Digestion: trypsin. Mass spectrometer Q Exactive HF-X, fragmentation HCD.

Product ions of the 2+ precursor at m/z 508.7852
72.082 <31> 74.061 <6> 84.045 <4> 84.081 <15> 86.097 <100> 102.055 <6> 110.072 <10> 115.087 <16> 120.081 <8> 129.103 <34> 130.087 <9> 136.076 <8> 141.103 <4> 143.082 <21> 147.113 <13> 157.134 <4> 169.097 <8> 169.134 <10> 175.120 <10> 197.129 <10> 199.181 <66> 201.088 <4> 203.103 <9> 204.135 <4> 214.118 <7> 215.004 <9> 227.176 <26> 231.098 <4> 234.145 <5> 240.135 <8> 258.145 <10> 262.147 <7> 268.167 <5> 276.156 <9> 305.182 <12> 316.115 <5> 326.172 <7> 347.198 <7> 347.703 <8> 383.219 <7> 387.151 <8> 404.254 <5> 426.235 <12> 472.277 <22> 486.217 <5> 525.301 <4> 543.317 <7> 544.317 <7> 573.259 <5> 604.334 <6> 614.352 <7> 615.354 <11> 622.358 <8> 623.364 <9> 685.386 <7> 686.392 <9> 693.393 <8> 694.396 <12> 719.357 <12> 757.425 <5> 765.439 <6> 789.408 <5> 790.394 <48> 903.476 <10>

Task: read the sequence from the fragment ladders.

The precursor ion at m/z 508.7852 carries charge 2+, so its neutral mass is 1015.556 Da.

y-ion ladder, read starting at the C-terminus, from H2O plus a proton (19.018):
y1 147.113: +128.095 = K
y2 234.145: +87.032 = S
y3 305.182: +71.037 = A
y4 404.254: +99.072 = V
y6 604.334: +200.080 = a gap (could be A + E, in either order)
y7 719.357: +115.023 = D
y8 790.394: +71.037 = A
y9 903.476: +113.082 = L/I
How far from the last y ion to MH+? 113.09 = L/I

Combined: LLAD(200.080 Da)VASK. These steps give only the mass of each gap. Any L could be I.

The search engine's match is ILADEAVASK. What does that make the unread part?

EA weighs 200.080, for the gap of 200.080.
The whole peptide comes to 1015.555 Da, against 1015.556 measured.

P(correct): 99%
Peak annotations: 86.097 [imm(L/I)]; 199.181 [a2+]; 790.394 [y8+]; 129.103 [y1-H2O+]; 72.082 [imm(V)]; 227.176 [b2+]; 84.081 [imm(K-NH3)]; 147.113 [y1+]; 305.182 [y3+]; 719.357 [y7+]; 903.476 [y9+]; 130.087 [y1-NH3+]; 387.151 [internal-ADEA]; 604.334 [y6+]; 102.055 [imm(E)]; 316.115 [internal-ADE]; 404.254 [y4+]; 234.145 [y2+]; 201.088 [internal-EA]; 84.045 [imm(E-H2O)]
Probable second peptide in the scan: KEPAPVAAAAAAPVEK, charge 3, m/z 507.29; its peaks: 258.145 [b2+]; 276.156 [y2+]; 426.235 [b4+]; 472.277 [y4+]; 543.317 [y5+]; 614.352 [y6+]; 622.358 [b6+]; 685.386 [y7+]; 693.393 [b7+]